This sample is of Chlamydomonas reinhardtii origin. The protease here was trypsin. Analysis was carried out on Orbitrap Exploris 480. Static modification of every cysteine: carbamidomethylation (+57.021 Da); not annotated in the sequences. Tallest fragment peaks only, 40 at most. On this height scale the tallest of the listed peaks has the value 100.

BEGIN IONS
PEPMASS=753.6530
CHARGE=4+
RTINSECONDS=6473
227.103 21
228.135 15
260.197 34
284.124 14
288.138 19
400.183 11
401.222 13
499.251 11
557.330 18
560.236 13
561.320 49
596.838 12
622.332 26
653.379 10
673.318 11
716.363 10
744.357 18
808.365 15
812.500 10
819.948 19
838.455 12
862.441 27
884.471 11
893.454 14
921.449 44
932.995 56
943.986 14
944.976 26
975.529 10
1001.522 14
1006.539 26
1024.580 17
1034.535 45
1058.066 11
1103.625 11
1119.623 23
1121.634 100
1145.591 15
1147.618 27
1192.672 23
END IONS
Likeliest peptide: no confident match